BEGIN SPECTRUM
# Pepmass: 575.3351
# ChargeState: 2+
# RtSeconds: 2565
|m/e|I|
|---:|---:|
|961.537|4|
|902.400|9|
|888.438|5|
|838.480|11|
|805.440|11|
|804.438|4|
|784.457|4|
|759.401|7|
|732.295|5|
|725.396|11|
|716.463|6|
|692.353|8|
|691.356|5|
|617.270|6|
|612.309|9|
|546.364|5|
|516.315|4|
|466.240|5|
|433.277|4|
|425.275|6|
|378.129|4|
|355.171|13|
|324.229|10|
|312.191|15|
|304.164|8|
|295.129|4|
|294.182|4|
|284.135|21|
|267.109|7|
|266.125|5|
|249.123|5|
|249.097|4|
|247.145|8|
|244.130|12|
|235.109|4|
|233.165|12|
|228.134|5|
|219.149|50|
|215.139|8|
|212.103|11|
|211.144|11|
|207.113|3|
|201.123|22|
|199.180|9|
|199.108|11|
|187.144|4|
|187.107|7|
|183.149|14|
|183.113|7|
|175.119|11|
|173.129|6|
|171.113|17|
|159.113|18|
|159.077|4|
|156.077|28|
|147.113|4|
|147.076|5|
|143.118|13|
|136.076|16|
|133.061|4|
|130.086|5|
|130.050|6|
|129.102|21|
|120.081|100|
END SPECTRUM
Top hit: TPILLGSLAHQ
Estimated confidence: confident, 99%
Formula: C52H88N14O15
Calculated monoisotopic mass: 1148.6554 Da
Bonds covered: 7 of 10
Taxon: Mus musculus
Observed mass: 1148.656 Da
Termini: one end was not made by the enzyme
Order taken from the database: T1-P2, G6-L8
Peak assignments: 130.05 y1-NH3, 147.08 y1, 171.11 a2, 199.11 b2, 266.13 y2-H2O, 267.11 y2-NH3, 284.14 y2, 294.18 b3-H2O, 312.19 b3, 355.17 y3, 425.28 b4, 612.31 y6, 725.40 y7, 838.48 y8

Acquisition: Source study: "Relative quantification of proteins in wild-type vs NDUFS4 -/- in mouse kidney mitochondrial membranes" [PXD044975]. Organism of origin: Mus musculus. The digesting enzyme was trypsin. Instrument used: Q Exactive HF. Fragmentation used: HCD.